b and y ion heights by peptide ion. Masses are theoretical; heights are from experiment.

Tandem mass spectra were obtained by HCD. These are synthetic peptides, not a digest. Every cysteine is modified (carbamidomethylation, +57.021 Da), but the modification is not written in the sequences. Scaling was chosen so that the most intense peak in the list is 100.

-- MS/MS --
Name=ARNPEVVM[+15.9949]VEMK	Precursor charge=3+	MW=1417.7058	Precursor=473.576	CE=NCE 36
#|m/e|intensity %|Annotation
1|147.113|41|y1
2|228.146|9|b2
3|278.153|27|y2
4|284.646|5|b5++
5|334.180|1|b6++
6|342.188|85|b3
7|376.688|4|y6++
8|407.196|10|y3
9|426.222|4|y7++
10|439.241|4|b4
11|506.264|22|y4
12|568.284|100|b5
13|653.300|20|y5
14|667.352|34|b6
15|752.368|16|y6
16|766.421|6|b7
17|851.437|5|y7

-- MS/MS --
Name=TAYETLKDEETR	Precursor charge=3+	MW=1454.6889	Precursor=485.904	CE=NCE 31
#|m/e|intensity %|Annotation
1|173.092|39|b2
2|175.119|12|y1
3|276.167|20|y2
4|389.190|10|y6++
5|405.209|5|y3
6|445.733|4|y7++
7|496.256|34|y8++
8|534.252|9|y4
9|560.778|24|y9++
10|642.309|100|y10++
11|649.279|22|y5
12|677.828|30|y11++
13|679.330|2|b6
14|777.374|18|y6
15|890.458|7|y7
16|991.505|10|y8
17|1120.548|2|y9

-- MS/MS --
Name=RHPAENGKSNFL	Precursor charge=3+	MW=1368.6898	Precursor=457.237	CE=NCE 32
#|m/e|intensity %|Annotation
1|132.102|26|y1
2|147.587|4|b2++
3|196.114|9|b3++
4|231.632|25|b4++
5|279.170|10|y2
6|294.167|100|b2
7|296.154|19|b5++
8|353.175|6|b6++
9|381.686|8|b7++
10|390.206|3|y7++
11|445.733|6|b8++
12|462.257|16|b4
13|480.245|7|y4
14|489.249|9|b9++
15|538.772|5|y10++
16|546.271|17|b10++
17|591.300|20|b5
18|608.340|5|y5
19|619.805|7|b11++
20|665.362|8|y6
21|705.343|8|b6
22|762.364|15|b7
23|779.405|25|y7
24|890.459|6|b8
25|908.447|6|y8
26|979.484|3|y9

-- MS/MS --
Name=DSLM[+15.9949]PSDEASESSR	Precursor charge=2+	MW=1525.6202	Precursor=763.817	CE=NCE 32
#|m/e|intensity %|Annotation
1|175.119|2|y1
2|203.066|4|b2
3|262.151|1|y2
4|316.150|29|b3
5|349.183|4|y3
6|463.186|11|b4
7|478.226|2|y4
8|532.728|8|y10++
9|560.238|1|b5
10|565.258|5|y5
11|606.246|6|y11++
12|636.295|6|y6
13|765.337|8|y7
14|880.364|4|y8
15|967.396|6|y9
16|1064.449|100|y10
17|1211.484|3|y11
18|1324.568|1|y12

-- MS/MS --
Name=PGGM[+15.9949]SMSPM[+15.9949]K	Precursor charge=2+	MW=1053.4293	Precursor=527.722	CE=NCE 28
#|m/e|intensity %|Annotation
1|147.113|72|y1
2|155.081|44|b2
3|212.103|23|b3
4|359.138|37|b4
5|391.201|46|y3
6|478.233|64|y4
7|664.243|45|b7
8|696.305|47|y6
9|900.362|36|y8
10|908.331|25|b9
11|957.384|100|y9

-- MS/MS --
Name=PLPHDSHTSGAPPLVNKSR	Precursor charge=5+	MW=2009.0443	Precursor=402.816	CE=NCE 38
#|m/e|intensity %|Annotation
1|175.119|54|y1
2|211.144|73|b2
3|252.648|5|y4++
4|262.151|31|y2
5|302.182|5|y5++
6|308.197|6|b3
7|343.830|13|b10+++
8|358.724|5|y6++
9|367.509|7|b11+++
10|390.246|30|y3
11|392.690|10|b7++
12|407.251|52|y7++
13|443.214|6|b8++
14|455.777|31|y8++
15|504.289|100|y4
16|515.241|49|b10++
17|550.760|38|b11++
18|603.357|86|y5
19|716.441|43|y6
20|784.374|5|b7
21|813.494|48|y7
22|910.547|7|y8

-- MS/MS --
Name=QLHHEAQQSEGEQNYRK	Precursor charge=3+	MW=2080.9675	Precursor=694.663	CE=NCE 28
#|m/e|intensity %|Annotation
1|147.113|6|y1
2|242.150|10|b2
3|303.214|6|y2
4|354.693|10|y5++
5|358.677|2|b6++
6|379.209|27|b3
7|419.214|5|y6++
8|422.707|16|b7++
9|447.725|39|y7++
10|466.277|10|y3
11|486.736|28|b8++
12|512.246|19|y8++
13|516.268|7|b4
14|530.252|13|b9++
15|555.762|19|y9++
16|580.320|22|y4
17|594.773|14|b10++
18|619.792|15|y10++
19|623.284|6|b11++
20|645.310|6|b5
21|683.821|9|y11++
22|687.805|13|b12++
23|708.379|28|y5
24|716.347|11|b6
25|719.339|26|y12++
26|751.835|5|b13++
27|783.861|42|y13++
28|808.856|2|b14++
29|837.421|12|y6
30|844.406|21|b7
31|852.390|100|y14++
32|890.388|2|b15++
33|894.443|64|y7
34|920.920|74|y15++
35|968.438|5|b16++
36|972.465|3|b8
37|977.462|7|y16++
38|1023.485|27|y8
39|1110.517|35|y9
40|1188.539|2|b10
41|1238.576|9|y10
42|1437.672|2|y12

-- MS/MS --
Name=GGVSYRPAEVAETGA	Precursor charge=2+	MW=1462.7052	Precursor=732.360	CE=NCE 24
#|m/e|intensity %|Annotation
1|147.076|20|y2
2|214.119|6|b3
3|248.124|91|y3
4|301.151|6|b4
5|377.167|16|y4
6|448.204|14|y5
7|459.227|5|b9++
8|464.214|2|b5
9|508.762|29|b10++
10|544.280|52|b11++
11|547.272|8|y6
12|608.801|70|b12++
13|620.315|27|b6
14|625.804|1|y12++
15|659.325|76|b13++
16|675.338|1|y13++
17|676.315|2|y7
18|687.836|18|b14++
19|717.368|1|b7
20|788.405|8|b8
21|844.405|10|y9
22|917.448|40|b9
23|1000.506|6|y10
24|1016.516|63|b10
25|1087.553|62|b11
26|1163.569|4|y11
27|1216.596|100|b12
28|1250.601|5|y12
29|1317.643|6|b13

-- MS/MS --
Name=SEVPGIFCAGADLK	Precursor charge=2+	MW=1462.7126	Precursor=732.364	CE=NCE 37
#|m/e|intensity %|Annotation
1|147.113|15|y1
2|217.082|100|b2
3|260.197|27|y2
4|316.150|5|b3
5|375.224|9|y3
6|441.213|1|y8++
7|446.261|4|y4
8|470.225|1|b5
9|503.282|17|y5
10|574.320|19|y6
11|574.792|13|y11++
12|583.309|1|b6
13|624.326|1|y12++
14|734.350|21|y7
15|881.419|31|y8
16|890.408|8|b8
17|994.503|6|y9
18|1051.524|15|y10
19|1148.577|20|y11
20|1247.645|1|y12

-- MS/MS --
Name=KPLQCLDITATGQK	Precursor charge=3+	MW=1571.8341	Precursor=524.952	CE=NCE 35
#|m/e|intensity %|Annotation
1|147.113|28|y1
2|226.155|19|b2
3|275.171|9|y2
4|314.168|9|b5++
5|332.193|30|y3
6|339.239|14|b3
7|428.223|15|b7++
8|433.241|55|y4
9|467.298|13|b4
10|504.278|60|y5
11|605.325|100|y6
12|627.328|38|b5
13|718.409|26|y7
14|740.412|11|b6
15|833.436|26|y8
16|855.439|67|b7
17|968.523|12|b8

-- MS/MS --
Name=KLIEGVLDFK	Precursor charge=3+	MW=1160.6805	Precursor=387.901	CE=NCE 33
#|m/e|intensity %|Annotation
1|147.113|51|y1
2|242.186|7|b2
3|261.650|2|y4++
4|294.181|100|y2
5|355.270|18|b3
6|409.208|40|y3
7|484.313|4|b4
8|522.292|46|y4
9|541.334|31|b5
10|640.403|9|b6
11|678.382|5|y6

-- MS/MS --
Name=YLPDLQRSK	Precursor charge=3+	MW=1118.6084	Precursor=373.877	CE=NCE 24
#|m/e|intensity %|Annotation
1|147.113|8|y1
2|277.155|7|b2
3|316.198|5|y5++
4|373.711|10|y6++
5|374.207|22|b3
6|390.246|1|y3
7|422.238|100|y7++
8|478.780|5|y8++
9|487.259|1|b8++
10|518.305|5|y4
11|631.389|8|y5
12|730.377|1|b6
13|746.416|9|y6